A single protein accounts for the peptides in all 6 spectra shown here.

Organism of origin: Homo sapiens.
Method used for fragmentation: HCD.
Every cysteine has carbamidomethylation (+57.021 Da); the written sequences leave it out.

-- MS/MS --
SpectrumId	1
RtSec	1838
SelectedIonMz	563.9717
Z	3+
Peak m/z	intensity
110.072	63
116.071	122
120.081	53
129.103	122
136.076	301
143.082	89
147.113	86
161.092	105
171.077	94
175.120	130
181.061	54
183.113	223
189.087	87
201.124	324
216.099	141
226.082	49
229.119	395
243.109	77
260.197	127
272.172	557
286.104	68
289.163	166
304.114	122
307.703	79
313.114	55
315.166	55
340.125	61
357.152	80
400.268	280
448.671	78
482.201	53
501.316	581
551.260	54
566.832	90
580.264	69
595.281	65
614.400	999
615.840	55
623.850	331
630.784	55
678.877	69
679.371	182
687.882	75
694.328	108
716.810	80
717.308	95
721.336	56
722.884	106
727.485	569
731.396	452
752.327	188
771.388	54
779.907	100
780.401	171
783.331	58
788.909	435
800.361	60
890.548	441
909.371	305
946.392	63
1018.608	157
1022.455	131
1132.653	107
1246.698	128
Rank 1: IDSQNNQYILTKPR
Match probability: 99%
Competing matches: nothing close
What each peak is: y1 at 175.12; y2 at 272.17; y3 at 400.27; y4 at 501.32; y5 at 614.40; y5^2 at 307.70; y6 at 727.49; y7 at 890.55; y8 at 1018.61; y9 at 1132.65; y9^2 at 566.83; y10 at 1246.70; y10^2 at 623.85; y11^2 at 687.88; y12^2 at 731.40; y13^2 at 788.91; b2 at 229.12; b7 at 800.36; y11-H2O^2 at 678.88; y11-NH3^2 at 679.37; y12-NH3^2 at 722.88; y13-H2O^2 at 779.91; y13-NH3^2 at 780.40; b7-NH3 at 783.33; b8-NH3 at 946.39; a2 at 201.12; internal-SQ at 216.10; internal-QN at 243.11; internal-QNN at 357.15; immonium Y at 136.08

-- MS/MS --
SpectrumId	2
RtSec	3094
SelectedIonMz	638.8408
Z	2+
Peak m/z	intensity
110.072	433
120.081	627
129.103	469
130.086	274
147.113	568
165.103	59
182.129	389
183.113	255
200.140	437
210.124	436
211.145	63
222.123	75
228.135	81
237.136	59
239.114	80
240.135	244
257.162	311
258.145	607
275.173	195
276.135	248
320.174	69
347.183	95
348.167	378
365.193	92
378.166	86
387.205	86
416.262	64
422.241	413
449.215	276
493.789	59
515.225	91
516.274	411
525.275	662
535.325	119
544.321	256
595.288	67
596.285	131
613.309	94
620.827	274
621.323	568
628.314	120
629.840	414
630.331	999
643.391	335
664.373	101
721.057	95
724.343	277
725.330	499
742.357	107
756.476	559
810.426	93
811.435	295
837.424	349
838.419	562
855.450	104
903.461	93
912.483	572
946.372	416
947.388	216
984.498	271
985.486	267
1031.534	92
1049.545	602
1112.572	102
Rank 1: QVHTFEIFQK
Match probability: 99%
Competing matches: nothing close
What each peak is: y1 at 147.11; y2 at 275.17; y3 at 422.24; y4 at 535.33; y5 at 664.37; y6 at 811.44; y7 at 912.48; y8 at 1049.55; y8^2 at 525.28; b2 at 228.14; b3 at 365.19; b5 at 613.31; b6 at 742.36; b7 at 855.45; y1-H2O at 129.10; y1-NH3 at 130.09; y2-H2O at 257.16; y2-NH3 at 258.15; y8-H2O at 1031.53; y8-H2O^2 at 516.27; b2-H2O at 210.12; b3-H2O at 347.18; b3-NH3 at 348.17; b4-NH3 at 449.22; b5-NH3 at 596.29; b6-H2O at 724.34; b6-NH3 at 725.33; b7-H2O at 837.42; b7-NH3 at 838.42; b8-H2O at 984.50; b8-NH3 at 985.49; b9-H2O at 1112.57; a2 at 200.14; precursor-H2O^2 at 629.84; precursor-NH3^2 at 630.33; internal-VH at 237.14; internal-HT at 239.11; internal-FQ at 276.14; internal-TFE at 378.17; internal-HTFE at 515.23; immonium H at 110.07; immonium F at 120.08

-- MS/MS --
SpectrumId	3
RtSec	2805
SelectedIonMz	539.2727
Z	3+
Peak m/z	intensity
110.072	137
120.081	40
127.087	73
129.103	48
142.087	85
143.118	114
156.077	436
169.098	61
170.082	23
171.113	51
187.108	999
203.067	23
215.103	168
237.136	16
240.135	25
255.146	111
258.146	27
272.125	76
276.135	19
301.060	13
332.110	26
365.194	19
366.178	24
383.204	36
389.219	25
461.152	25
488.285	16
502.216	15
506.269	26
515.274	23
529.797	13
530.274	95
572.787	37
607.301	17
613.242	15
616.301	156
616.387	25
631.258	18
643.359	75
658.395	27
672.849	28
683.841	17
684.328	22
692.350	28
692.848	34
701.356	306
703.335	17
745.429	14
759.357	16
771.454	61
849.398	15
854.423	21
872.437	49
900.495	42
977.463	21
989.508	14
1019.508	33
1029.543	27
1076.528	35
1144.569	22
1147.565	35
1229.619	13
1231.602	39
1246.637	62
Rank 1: DVGLSDEEKLFQVH
Match probability: 99%
Competing matches: nothing close
What each peak is: y1 at 156.08; y2 at 255.15; y3 at 383.20; y4 at 530.27; y5 at 643.36; y6 at 771.45; y7 at 900.50; y8 at 1029.54; y8^2 at 515.27; y9 at 1144.57; y9^2 at 572.79; y10 at 1231.60; y10^2 at 616.30; y11^2 at 672.85; y12^2 at 701.36; b2 at 215.10; b3 at 272.13; y2-H2O at 237.14; y3-H2O at 365.19; y3-NH3 at 366.18; y8-H2O^2 at 506.27; y10-H2O^2 at 607.30; y12-H2O^2 at 692.35; y12-NH3^2 at 692.85; a2 at 187.11; internal-GL-CO at 143.12; internal-GL at 171.11; internal-SD at 203.07; internal-EK-H2O at 240.14; internal-EK at 258.15; internal-FQ at 276.14; internal-SDE at 332.11; internal-LFQ at 389.22; internal-SDEE at 461.15; internal-LFQV at 488.29; internal-DEEK at 502.22; immonium H at 110.07; immonium F at 120.08

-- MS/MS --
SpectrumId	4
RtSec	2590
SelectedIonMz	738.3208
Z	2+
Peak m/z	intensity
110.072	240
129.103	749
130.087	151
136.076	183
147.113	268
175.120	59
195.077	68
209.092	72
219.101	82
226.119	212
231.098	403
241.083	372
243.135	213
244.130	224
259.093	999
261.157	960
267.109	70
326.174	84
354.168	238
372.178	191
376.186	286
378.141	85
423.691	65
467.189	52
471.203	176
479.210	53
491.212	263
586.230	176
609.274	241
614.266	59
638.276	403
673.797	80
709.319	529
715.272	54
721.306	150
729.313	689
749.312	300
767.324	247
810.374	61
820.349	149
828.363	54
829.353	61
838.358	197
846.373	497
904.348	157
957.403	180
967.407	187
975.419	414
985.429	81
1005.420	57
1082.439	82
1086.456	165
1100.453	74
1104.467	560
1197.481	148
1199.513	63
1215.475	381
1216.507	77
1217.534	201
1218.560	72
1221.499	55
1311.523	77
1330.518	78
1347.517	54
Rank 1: EEIEEHAFDDNK
Match probability: 99%
Competing matches: nothing close
What each peak is: y1 at 147.11; y2 at 261.16; y3 at 376.19; y4 at 491.21; y5 at 638.28; y6 at 709.32; y7 at 846.37; y7^2 at 423.69; y8 at 975.42; y9 at 1104.47; y10 at 1217.53; y10^2 at 609.27; y11^2 at 673.80; b2 at 259.09; b3 at 372.18; b6 at 767.32; b7 at 838.36; b8 at 985.43; b9 at 1100.45; b10 at 1215.48; y1-H2O at 129.10; y1-NH3 at 130.09; y2-NH3 at 244.13; y7-H2O at 828.36; y7-NH3 at 829.35; y8-H2O at 957.40; y8-H2O^2 at 479.21; y9-H2O at 1086.46; b2-H2O at 241.08; b3-H2O at 354.17; b6-H2O at 749.31; b7-H2O at 820.35; b8-H2O at 967.41; b9-H2O at 1082.44; b10-H2O at 1197.48; b11-H2O at 1311.52; a2 at 231.10; precursor-H2O^2 at 729.31; internal-EI at 243.14; internal-EH at 267.11; internal-EEHA at 467.19; internal-HAFD at 471.20; immonium H at 110.07

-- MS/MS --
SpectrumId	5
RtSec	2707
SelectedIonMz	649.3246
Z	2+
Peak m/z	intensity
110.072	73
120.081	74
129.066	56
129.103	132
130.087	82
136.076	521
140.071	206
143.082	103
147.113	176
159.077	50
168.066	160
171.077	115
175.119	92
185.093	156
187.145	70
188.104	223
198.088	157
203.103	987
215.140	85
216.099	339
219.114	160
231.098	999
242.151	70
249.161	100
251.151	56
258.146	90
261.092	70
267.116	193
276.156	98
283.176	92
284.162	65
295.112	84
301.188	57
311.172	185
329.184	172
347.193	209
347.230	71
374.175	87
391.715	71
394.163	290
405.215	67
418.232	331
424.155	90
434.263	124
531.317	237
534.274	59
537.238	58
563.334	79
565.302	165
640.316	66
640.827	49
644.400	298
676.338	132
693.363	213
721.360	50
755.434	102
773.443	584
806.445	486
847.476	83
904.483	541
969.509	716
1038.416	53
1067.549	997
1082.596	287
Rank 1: TEYMELLAAEK
Match probability: 99%
Competing matches: nothing close
What each peak is: y1 at 147.11; y2 at 276.16; y3 at 347.19; y4 at 418.23; y5 at 531.32; y6 at 644.40; y7 at 773.44; y8 at 904.48; y9 at 1067.55; y9^2 at 534.27; b2 at 231.10; b3 at 394.16; y1-H2O at 129.10; y1-NH3 at 130.09; y2-H2O at 258.15; y3-H2O at 329.18; y7-H2O at 755.43; a2 at 203.10; precursor-H2O^2 at 640.32; internal-AA at 143.08; internal-ME at 261.09; internal-YM-CO at 267.12; internal-YM at 295.11; internal-MEL at 374.18; internal-EYM at 424.16; internal-YMEL at 537.24; immonium Y at 136.08

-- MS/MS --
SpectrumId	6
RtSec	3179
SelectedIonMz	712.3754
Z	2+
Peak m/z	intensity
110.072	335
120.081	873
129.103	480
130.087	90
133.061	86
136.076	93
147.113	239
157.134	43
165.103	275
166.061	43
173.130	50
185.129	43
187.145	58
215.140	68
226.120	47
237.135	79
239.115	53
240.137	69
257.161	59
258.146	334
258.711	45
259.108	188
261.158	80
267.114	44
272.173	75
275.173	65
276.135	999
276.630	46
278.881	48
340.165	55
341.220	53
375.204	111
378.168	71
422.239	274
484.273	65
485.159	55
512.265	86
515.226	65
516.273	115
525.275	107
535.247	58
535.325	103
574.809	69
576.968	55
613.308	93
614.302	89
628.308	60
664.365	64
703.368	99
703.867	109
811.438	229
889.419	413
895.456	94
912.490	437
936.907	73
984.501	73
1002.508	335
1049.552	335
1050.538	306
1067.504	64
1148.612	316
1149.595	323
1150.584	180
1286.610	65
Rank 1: FQVHTFEIFQK
Match probability: 99%
Competing matches: nothing close
What each peak is: y1 at 147.11; y2 at 275.17; y3 at 422.24; y4 at 535.33; y5 at 664.37; y6 at 811.44; y7 at 912.49; y8 at 1049.55; y8^2 at 525.28; y9 at 1148.61; y9^2 at 574.81; b2 at 276.14; b3 at 375.20; b4 at 512.27; b5 at 613.31; b7 at 889.42; b8 at 1002.51; y1-H2O at 129.10; y1-NH3 at 130.09; y2-H2O at 257.16; y2-NH3 at 258.15; y7-NH3 at 895.46; y8-H2O^2 at 516.27; b2-NH3 at 259.11; b8-H2O at 984.50; precursor-H2O^2 at 703.37; precursor-NH3^2 at 703.87; internal-VH at 237.14; internal-HT at 239.12; internal-IF at 261.16; internal-TFE at 378.17; internal-HTFE at 515.23; immonium H at 110.07; immonium F at 120.08

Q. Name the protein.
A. Transmembrane and coiled-coil domain-containing protein 3 (TMCO3, Q6UWJ1).

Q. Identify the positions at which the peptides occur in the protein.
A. DVGLSDEEKLFQVH (81-94), FQVHTFEIFQK (91-101), QVHTFEIFQK (92-101), TEYMELLAAEK (151-161), EEIEEHAFDDNK (196-207), IDSQNNQYILTKPR (246-259).

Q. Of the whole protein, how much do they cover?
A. 9% coverage, from 58 of 677 residues.